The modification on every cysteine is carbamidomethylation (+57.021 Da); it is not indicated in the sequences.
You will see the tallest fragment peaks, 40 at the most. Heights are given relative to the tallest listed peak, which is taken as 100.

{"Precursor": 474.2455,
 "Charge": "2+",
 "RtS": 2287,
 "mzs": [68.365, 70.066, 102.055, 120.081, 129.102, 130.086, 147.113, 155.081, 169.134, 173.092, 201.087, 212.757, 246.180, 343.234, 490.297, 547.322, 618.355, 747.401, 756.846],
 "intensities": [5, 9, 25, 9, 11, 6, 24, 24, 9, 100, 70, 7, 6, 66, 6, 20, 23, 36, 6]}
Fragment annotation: 147.113 is y_1 | 246.180 is y_2 | 343.234 is y_3 | 490.297 is y_4 | 547.322 is y_5 | 618.355 is y_6 | 747.401 is y_7 | 201.087 is b_2 | 129.102 is y_1-18 | 130.086 is y_1-17 | 173.092 is a_2 | 70.066 is imm. P | 102.055 is imm. E | 120.081 is imm. F
Candidate peptides:
* AEEAGFPVK (99%)
Chemical formula: C43H66N10O14
Precursor error: +0.5 ppm
Share of listed intensity explained: 89%
Backbone bonds with an ion: 7 of 8
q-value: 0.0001
Observed mass: 946.476 Da

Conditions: The specimen is from Microbacterium sp. Experimental condition: strain: Viu2A. The proteins underwent trypsin digestion. Measured on Q Exactive HF.